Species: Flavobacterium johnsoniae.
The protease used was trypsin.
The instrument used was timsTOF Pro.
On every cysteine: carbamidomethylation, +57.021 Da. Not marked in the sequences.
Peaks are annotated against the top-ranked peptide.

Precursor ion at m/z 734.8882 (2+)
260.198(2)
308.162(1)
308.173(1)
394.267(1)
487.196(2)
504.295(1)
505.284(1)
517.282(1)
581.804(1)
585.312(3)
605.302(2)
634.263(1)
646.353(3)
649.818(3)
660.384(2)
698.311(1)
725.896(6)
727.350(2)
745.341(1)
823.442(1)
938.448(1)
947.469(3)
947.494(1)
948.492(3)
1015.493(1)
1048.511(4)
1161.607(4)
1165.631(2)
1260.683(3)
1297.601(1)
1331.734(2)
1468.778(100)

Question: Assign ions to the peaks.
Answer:
  260.198 y2 +LK
  646.353 y5 +RDD
  947.469 y8 +SVD
  1048.511 y9 +T
  1161.607 y10 +I
  1260.683 y11 +V
  1331.734 y12 +A
  308.173 b3 +HAV
  823.442 b8
  605.302 b11^2 +RDD
  504.295 b5-H2O
  725.896 precursor-H2O^2
  1468.778 precursor

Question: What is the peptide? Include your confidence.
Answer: HAVITSVDRDDLK
Estimated confidence: 99%
Not ruled out: -

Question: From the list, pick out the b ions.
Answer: b3, b8 and b11.

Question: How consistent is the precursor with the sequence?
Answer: The error is -4.3 ppm relative to the theoretical m/z of 734.8914.

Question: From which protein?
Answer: Lipoyl synthase (lipA, A5FNF9), residues 104 to 116.